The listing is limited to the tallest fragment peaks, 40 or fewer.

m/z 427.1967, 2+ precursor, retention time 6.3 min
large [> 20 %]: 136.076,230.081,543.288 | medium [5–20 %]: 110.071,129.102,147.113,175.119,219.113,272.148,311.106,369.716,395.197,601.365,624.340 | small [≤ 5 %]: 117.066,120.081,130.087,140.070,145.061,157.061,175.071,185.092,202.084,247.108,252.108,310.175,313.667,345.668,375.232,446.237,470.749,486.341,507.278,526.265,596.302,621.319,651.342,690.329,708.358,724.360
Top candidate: YM(ox)PGVDR (prob. 99%)
Modifications: oxidation on M2; Chemical formula: C36H56N10O12S; Calculated monoisotopic mass: 852.3800 Da; Precursor mass error: -1.3 ppm; Intensity explained: 51%; Bond coverage: 4 of 6; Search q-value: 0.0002; Precursor neutral mass: 852.379 Da
Peaks accounted for:
ion	m/z
Y immonium	136.08
y1	175.12
b2-CH4SO	247.11
y5++	272.15
b2	311.11
y6-CH4SO++	313.67
y6++	345.67
precursor-CH4SO++	395.20
y4	446.24
y5-NH3	526.27
y5	543.29
y6	690.33

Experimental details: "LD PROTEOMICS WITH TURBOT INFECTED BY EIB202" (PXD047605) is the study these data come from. The material is from Scophthalmus maximus. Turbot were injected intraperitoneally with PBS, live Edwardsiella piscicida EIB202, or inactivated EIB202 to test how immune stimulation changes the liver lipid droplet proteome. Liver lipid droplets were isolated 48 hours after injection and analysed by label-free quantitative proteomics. Recorded for this sample: material: liver lipid droplets; time: 48 hours post-injection; treatment: PBS injection (control). Proteolytic enzyme: trypsin. The fragmentation method was HCD, and the measurements were made on Q Exactive HF.